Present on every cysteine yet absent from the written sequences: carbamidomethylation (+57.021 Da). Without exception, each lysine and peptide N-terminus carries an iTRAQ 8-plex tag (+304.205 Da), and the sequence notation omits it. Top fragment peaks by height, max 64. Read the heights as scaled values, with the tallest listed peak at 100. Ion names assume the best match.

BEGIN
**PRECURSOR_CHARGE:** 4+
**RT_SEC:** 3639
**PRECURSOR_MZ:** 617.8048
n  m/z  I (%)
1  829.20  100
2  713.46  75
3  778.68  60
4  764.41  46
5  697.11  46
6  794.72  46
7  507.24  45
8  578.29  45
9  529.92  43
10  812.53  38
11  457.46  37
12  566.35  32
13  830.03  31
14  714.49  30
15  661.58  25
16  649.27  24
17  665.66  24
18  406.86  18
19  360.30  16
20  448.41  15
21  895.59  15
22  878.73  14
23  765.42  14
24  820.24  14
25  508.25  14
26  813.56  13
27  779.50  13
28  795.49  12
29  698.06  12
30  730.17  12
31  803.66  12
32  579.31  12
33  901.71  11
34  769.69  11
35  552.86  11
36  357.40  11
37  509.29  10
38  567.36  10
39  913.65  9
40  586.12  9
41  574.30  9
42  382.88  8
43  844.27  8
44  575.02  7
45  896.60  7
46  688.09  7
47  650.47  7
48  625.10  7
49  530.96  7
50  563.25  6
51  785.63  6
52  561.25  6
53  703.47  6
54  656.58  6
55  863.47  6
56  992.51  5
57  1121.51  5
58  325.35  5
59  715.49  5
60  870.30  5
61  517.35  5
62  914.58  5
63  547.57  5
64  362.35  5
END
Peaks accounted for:
* 325.35 = y6++
* 357.40 = b4++
* 360.30 = y3+
* 362.35 = b1+
* 382.88 = y7++
* 457.46 = b6++
* 507.24 = y4+
* 508.25 = y4+ 13C
* 566.35 = b3+
* 567.36 = b3+ 13C
* 578.29 = y5+
* 579.31 = y5+ 13C
* 649.27 = y6+
* 650.47 = y6+ 13C
* 661.58 = y12++
* 697.11 = y13++
* 713.46 = b4+
* 714.49 = b4+ 13C
* 730.17 = b11-H2O++
* 764.41 = y7+
* 765.42 = y7+ 13C
* 778.68 = y14++
* 794.72 = b12-H2O++
* 803.66 = b12++
* 812.53 = b5+
* 813.56 = b5+ 13C
* 829.20 = y15++
* 863.47 = y8+
* 878.73 = y16++
* 895.59 = b6-H2O+
* 896.60 = b6-H2O+ 13C
* 901.71 = b14-H2O++
* 913.65 = b6+
* 914.58 = b6+ 13C
* 992.51 = y9+
* 1121.51 = y10+
ID: GFGFVTYATVEEVDAAM[Oxidation]NAR (0.99)
Monoisotopic mass: 2467.1996 Da
Source protein: Heterogeneous nuclear ribonucleoprotein A1 (Hnrnpa1, P04256)
Position in protein: 56-75

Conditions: organism=Rattus rattus. Experimental condition: material: INS-1E insulinoma cells; strain: INS-1E. Digestion: trypsin. The mass spectrometer used was LTQ Orbitrap Velos, with CID as the fragmentation method. Low-resolution MS/MS; allow 0.5 m/z on fragment masses.